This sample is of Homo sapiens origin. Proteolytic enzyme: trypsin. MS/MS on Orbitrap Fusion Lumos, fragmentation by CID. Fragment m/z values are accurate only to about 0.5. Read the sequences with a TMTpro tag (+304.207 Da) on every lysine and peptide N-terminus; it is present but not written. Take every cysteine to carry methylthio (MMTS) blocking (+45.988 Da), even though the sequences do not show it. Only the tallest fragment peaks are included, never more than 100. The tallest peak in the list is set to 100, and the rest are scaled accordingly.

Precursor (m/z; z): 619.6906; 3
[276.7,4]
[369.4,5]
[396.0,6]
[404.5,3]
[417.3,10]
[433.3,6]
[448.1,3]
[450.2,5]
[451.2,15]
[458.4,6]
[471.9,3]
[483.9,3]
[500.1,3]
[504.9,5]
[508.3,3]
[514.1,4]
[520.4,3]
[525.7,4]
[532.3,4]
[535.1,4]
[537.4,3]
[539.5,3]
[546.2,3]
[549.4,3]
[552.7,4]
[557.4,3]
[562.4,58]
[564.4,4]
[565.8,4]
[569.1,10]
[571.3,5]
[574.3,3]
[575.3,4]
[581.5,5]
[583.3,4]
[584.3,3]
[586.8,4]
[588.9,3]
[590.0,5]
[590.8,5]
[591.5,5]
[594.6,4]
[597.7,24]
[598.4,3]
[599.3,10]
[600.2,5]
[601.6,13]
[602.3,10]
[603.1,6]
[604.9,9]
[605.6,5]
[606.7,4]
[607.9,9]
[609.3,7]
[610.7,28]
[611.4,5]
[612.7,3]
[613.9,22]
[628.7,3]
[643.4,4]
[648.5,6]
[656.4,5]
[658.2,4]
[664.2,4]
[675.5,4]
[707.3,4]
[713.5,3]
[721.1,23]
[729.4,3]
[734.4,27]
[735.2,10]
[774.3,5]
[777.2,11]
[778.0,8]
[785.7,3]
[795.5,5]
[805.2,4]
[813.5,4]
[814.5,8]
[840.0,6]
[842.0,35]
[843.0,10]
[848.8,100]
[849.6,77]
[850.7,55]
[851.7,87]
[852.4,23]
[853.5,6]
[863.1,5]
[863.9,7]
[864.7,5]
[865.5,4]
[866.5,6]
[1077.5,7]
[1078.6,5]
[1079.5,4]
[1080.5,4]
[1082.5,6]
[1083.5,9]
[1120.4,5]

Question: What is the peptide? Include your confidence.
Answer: KASLDTSELER 99%

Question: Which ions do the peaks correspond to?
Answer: 417.3 [y3], 562.4 [b5 2+], 613.9 [p-H2O 3+], 721.1 [b8 2+], 734.4 [y6], 735.2 [y6 isotope], 777.2 [b9 2+], 842.0 [b10 2+]

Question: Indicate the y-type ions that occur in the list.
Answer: y3 and y6.

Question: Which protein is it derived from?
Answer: Triple functional domain protein (TRIO, O75962), residues 2120 to 2130.